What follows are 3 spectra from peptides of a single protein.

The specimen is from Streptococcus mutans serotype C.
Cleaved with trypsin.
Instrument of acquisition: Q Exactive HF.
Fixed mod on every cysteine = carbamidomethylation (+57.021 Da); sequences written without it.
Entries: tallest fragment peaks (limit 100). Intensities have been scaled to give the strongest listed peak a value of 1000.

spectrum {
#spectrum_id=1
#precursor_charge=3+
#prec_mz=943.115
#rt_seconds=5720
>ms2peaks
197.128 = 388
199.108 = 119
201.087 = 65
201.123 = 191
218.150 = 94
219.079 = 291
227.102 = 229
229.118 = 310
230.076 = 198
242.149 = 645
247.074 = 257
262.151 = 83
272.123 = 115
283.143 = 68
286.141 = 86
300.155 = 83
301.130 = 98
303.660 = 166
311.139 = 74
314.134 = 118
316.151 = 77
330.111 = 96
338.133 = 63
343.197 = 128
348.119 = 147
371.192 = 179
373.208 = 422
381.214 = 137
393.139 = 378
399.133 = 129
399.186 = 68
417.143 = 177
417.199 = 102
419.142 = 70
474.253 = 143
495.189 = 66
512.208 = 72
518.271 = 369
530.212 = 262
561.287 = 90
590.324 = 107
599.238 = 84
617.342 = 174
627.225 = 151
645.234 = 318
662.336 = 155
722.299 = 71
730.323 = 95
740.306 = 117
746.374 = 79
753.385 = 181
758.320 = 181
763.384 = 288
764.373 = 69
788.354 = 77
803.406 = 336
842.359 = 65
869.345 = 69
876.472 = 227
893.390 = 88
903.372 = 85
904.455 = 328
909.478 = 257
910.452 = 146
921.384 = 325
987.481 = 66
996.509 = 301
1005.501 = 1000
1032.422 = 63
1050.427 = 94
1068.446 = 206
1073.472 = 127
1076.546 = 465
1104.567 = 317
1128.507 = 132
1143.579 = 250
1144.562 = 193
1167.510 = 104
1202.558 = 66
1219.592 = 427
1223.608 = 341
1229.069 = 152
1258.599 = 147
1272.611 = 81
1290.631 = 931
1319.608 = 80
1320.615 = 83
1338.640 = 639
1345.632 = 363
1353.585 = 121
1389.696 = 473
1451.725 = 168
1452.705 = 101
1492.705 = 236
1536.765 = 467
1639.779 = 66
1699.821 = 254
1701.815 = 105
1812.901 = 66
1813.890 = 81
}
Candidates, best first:
  AAVEPESTDDLYFVADVTTGEVHYAK, 0.99
Fragment matches: y9 (1005.501), y12 (1290.631), b3 (242.149), y13 (1389.696), y14 (1536.765), y11 (1219.592), y4 (518.271), y7 (803.406), y8 (904.455), internal-PESTDD (645.234), y10 (1104.567), internal-PESTD (530.212), y15 (1699.821), y2-NH3 (201.123), b4 (371.192), y5 (617.342), y22^2+ (1229.069), y3 (381.214), b11 (1128.507), a4 (343.197), internal-PES (314.134), internal-DVTT (417.199), y2 (218.150), internal-VAD (286.141), internal-AVE (300.155), y12-H2O (1272.611), y16 isotope (1813.890), y6 (746.374), internal-DVT (316.151), internal-STDD (419.142), y9-H2O (987.481), y16 (1812.901), y11-NH3 (1202.558)

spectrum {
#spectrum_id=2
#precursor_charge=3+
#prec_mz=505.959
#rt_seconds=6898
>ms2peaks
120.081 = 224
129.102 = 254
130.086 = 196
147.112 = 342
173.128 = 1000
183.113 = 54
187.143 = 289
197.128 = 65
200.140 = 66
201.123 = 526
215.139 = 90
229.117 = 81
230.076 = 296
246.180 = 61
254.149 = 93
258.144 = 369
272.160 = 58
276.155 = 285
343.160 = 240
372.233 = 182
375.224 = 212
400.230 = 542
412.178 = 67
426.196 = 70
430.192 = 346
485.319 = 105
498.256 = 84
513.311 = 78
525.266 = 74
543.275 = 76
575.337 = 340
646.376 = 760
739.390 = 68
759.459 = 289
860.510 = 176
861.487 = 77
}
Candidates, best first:
  TVNDILTLASLVEK, 0.99
Fragment matches: a2 (173.128), y6 (646.376), b2 (201.123), y2-H2O (258.144), b4 (430.192), y1 (147.112), y5 (575.337), internal-ND (230.076), y7 (759.459), internal-LT-CO (187.143), y2 (276.155), y1-H2O (129.102), internal-NDI (343.160), y3 (375.224), y1-NH3 (130.086), y8 (860.510), internal-LAS-H2O (254.149), internal-LT (215.139), internal-DI (229.117), b5 (543.275), b5-H2O (525.266), b7-H2O (739.390), b4-H2O (412.178), internal-LT-H2O (197.128), internal-LAS (272.160), b2-H2O (183.113)

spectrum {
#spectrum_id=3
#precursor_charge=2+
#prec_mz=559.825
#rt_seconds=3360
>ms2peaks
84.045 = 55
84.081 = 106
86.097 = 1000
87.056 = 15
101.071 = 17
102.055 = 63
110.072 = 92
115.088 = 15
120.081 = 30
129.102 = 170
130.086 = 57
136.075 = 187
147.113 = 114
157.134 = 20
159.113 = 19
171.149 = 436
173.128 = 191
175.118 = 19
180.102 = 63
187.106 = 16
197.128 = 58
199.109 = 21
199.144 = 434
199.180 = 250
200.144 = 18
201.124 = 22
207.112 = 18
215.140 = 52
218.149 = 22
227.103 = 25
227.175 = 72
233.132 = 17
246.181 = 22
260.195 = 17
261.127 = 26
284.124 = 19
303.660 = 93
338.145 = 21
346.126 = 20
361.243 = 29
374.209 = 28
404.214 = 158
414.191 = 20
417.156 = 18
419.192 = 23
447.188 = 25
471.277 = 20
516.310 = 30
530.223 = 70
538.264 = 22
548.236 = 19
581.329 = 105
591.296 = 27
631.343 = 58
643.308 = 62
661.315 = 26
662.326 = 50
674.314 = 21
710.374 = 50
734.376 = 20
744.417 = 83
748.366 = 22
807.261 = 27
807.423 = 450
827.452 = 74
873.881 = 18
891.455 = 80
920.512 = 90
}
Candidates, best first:
  VVIPEGYTIK, 0.99
Fragment matches: imm L/I (86.097), y7 (807.423), a2 (171.149), b2 (199.144), imm Y (136.075), y1-H2O (129.102), y7^2+ (404.214), y1 (147.113), imm K-NH3 (84.081), y5 (581.329), y8 (920.512), imm E (102.055), internal-TI-H2O (197.128), y1-NH3 (130.086), imm E-H2O (84.045), internal-TI (215.140), y6 (710.374), y3 (361.243), internal-PEGYTI (661.315), internal-PEGY (447.188), internal-PE (227.103), internal-PE-CO (199.109), internal-PEG (284.124), internal-PEGYT (548.236), y2 (260.195)

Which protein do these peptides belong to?
Endolytic murein transglycosylase (mltG, A0AAX1K374).

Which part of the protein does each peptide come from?
VVIPEGYTIK (384-393), TVNDILTLASLVEK (498-511), AAVEPESTDDLYFVADVTTGEVHYAK (592-617).

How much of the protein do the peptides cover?
50 of 640 residues, which is 8%.